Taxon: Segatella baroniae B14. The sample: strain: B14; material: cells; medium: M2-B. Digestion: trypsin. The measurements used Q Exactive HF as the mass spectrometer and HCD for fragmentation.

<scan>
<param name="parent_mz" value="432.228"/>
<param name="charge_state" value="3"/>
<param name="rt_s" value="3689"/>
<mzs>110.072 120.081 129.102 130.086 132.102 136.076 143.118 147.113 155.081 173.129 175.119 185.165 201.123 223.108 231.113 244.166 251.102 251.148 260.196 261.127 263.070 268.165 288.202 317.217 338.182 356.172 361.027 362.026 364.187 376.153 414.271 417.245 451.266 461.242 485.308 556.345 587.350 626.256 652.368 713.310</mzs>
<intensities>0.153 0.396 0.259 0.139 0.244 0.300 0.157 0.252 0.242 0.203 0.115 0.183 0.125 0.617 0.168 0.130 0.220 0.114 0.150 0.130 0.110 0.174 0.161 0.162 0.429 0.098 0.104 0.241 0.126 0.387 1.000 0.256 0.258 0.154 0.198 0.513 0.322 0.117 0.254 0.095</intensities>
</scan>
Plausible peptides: {"SYIM(+15.99)DIAAPGLK": "99%"}
Mods: oxidation on M4; Formula: C58H95N13O18S; Bonds covered: 8 of 11; Source protein: Small heat shock protein (hsp20, D8DTJ5); Position in protein: 45-56; Organism: Segatella baroniae
Identified fragments:
  129.102 y1-H2O+
  130.086 y1-NH3+
  136.076 Y immonium
  147.113 y1+
  155.081 internal-PG
  223.108 a2+
  251.102 b2+
  260.196 y2+
  261.127 internal-IM(+15.99)
  263.070 internal-M(+15.99)D
  268.165 internal-PGL
  317.217 y3+
  364.187 b3+
  376.153 internal-IM(+15.99)D
  414.271 y4+
  485.308 y5+
  556.345 y6+